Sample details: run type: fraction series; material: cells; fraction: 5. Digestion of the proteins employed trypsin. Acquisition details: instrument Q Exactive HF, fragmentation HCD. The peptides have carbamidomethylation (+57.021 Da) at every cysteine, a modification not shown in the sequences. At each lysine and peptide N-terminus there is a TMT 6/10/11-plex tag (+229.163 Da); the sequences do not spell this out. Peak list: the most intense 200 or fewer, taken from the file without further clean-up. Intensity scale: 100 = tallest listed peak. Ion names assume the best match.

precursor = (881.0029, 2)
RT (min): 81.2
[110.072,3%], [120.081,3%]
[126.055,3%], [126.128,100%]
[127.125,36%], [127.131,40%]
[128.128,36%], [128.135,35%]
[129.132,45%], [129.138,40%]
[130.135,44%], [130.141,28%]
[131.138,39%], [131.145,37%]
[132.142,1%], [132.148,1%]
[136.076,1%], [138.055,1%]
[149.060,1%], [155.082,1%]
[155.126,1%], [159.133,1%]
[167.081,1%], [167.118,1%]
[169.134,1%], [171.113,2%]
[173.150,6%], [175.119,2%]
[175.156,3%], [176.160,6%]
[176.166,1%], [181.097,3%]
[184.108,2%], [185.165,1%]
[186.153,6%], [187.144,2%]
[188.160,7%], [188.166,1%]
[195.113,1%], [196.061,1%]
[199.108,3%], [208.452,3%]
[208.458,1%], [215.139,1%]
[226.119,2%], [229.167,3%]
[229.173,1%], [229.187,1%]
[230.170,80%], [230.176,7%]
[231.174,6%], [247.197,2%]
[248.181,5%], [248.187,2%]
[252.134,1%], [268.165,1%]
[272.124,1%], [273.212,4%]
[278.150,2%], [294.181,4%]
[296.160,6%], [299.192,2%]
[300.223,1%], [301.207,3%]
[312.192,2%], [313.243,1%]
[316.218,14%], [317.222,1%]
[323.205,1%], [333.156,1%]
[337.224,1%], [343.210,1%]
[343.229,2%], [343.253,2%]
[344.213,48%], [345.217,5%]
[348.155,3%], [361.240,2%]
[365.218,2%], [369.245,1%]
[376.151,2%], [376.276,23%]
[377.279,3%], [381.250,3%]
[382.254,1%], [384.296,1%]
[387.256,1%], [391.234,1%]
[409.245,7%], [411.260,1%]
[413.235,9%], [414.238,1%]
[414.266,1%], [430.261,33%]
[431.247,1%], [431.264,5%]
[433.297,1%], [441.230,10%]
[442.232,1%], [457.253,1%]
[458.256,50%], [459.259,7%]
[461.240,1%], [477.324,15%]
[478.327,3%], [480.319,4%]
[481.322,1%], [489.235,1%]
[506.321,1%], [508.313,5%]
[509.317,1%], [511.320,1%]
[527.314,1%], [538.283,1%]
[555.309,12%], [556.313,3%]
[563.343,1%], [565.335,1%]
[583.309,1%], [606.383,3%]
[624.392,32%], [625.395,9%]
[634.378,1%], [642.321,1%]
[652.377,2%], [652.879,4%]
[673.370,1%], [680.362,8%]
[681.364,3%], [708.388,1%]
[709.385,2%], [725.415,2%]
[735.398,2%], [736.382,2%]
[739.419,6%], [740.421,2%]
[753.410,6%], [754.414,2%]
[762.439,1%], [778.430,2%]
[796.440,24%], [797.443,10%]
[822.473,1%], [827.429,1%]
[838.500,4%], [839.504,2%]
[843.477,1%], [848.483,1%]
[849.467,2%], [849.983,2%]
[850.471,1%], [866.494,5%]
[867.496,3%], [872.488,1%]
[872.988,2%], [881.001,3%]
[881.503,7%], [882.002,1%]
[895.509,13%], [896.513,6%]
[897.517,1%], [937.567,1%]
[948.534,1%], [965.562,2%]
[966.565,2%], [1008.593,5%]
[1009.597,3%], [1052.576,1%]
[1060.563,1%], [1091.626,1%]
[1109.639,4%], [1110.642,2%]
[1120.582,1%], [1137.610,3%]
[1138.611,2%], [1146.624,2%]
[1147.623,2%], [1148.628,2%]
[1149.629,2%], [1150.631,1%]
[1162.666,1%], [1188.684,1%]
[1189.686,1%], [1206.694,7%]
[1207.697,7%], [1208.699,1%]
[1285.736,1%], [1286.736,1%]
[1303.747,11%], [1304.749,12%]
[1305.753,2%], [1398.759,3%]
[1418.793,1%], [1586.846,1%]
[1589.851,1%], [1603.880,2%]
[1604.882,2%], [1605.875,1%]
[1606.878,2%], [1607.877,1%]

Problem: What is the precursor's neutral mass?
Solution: Applying (m/z − 1.00728) × 2 yields 1759.991 Da.

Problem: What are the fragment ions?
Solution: {"120.081": "immonium F", "126.128": "reporter", "127.125": "reporter", "127.131": "reporter", "128.128": "reporter", "128.135": "reporter", "129.132": "reporter", "129.138": "reporter", "130.135": "reporter", "130.141": "reporter", "131.138": "reporter", "131.145": "reporter", "132.142": "reporter 13C", "132.148": "reporter 13C", "167.118": "PP-CO internal", "171.113": "PT-CO internal", "181.097": "PT-H2O internal", "187.144": "TL-CO internal", "195.113": "PP internal", "199.108": "PT internal", "215.139": "TL internal", "230.170": "whole tag", "231.174": "whole tag 13C", "272.124": "VGD internal", "278.150": "PPT-H2O internal", "294.181": "PTL-H2O internal", "296.160": "PPT internal", "312.192": "PTL internal", "316.218": "a1", "317.222": "a1 13C", "344.213": "b1", "345.217": "b1 13C", "376.276": "y1", "377.279": "y1 13C", "409.245": "PPTL internal", "411.260": "PTLV internal", "430.261": "a2", "431.264": "a2 13C", "441.230": "b2-NH3", "442.232": "b2-NH3 13C", "458.256": "b2", "459.259": "b2 13C", "477.324": "y2", "478.327": "y2 13C", "508.313": "PPTLV internal", "509.317": "PPTLV internal 13C", "527.314": "a3", "538.283": "b3-NH3", "555.309": "b3", "556.313": "b3 13C", "565.335": "PPTLVG internal", "583.309": "PTLVGD internal", "606.383": "y3-H2O", "624.392": "y3", "625.395": "y3 13C", "652.377": "y10++", "725.415": "a5", "735.398": "b5-H2O", "736.382": "b5-NH3", "739.419": "y4", "740.421": "y4 13C", "753.410": "b5", "754.414": "b5 13C", "778.430": "y5-H2O", "796.440": "y5", "797.443": "y5 13C", "838.500": "a6", "839.504": "a6 13C", "848.483": "b6-H2O", "849.467": "b6-NH3", "850.471": "b6-NH3 13C", "866.494": "b6", "867.496": "b6 13C", "872.488": "prec-NH3++", "872.988": "prec-NH3++ 13C", "881.001": "prec++", "895.509": "y6", "896.513": "y6 13C", "897.517": "y6 13C2", "937.567": "a7", "948.534": "b7-NH3", "965.562": "b7", "966.565": "b7 13C", "1008.593": "y7", "1009.597": "y7 13C", "1091.626": "y8-H2O", "1109.639": "y8", "1110.642": "y8 13C", "1120.582": "b9-NH3", "1137.610": "b9", "1138.611": "b9 13C", "1188.684": "y9-H2O", "1189.686": "y9-H2O 13C", "1206.694": "y9", "1207.697": "y9 13C", "1208.699": "y9 13C2", "1285.736": "y10-H2O", "1286.736": "y10-H2O 13C", "1303.747": "y10", "1304.749": "y10 13C", "1305.753": "y10 13C2"}

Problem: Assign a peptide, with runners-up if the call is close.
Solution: NNPPTLVGDFTK
ID confidence: 99%

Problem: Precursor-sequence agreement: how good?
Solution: From the calculated m/z, 881.0010, an error of +2.2 ppm follows.

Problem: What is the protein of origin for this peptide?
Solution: Serine/threonine-protein kinase 26 (STK26, Q9P289), residues 234 to 245.